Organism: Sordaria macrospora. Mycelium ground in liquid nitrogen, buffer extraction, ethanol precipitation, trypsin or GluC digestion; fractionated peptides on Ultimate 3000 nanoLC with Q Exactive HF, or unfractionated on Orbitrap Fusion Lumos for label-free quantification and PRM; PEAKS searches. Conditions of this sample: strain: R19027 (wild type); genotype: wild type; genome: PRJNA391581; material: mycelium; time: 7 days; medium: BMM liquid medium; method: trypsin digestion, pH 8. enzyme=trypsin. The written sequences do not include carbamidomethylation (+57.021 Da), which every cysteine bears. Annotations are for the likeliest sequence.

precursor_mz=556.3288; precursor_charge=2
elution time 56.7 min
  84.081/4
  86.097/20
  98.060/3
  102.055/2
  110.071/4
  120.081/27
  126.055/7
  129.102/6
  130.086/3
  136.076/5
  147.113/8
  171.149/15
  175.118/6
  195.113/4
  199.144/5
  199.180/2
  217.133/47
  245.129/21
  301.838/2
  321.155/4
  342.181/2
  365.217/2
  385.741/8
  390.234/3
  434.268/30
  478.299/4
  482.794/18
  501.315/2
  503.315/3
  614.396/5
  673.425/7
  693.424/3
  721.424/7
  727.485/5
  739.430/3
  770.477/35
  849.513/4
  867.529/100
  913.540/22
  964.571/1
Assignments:
Imm-K-NH3	84.08
Imm-L/I	86.10
Imm-F	120.08
y1-H2O	129.10
y1-NH3	130.09
y1	147.11
int. PP	195.11
a2	217.13
b2	245.13
b3	342.18
int. PPGI	365.22
y8^2+	385.74
y4	390.23
y9^2+	434.27
int. PPGIL	478.30
y10^2+	482.79
y5	503.32
y7	673.43
y8	770.48
y9-H2O	849.51
y9	867.53
ID: FPPPGILSGVK [99%]
PTMs: none | Chemical formula: C54H86N12O13 | Theoretical neutral mass: 1110.6437 Da | Error: -0.6 ppm | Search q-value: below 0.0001 | Species: Sordaria macrospora | Observed mass: 1110.643 Da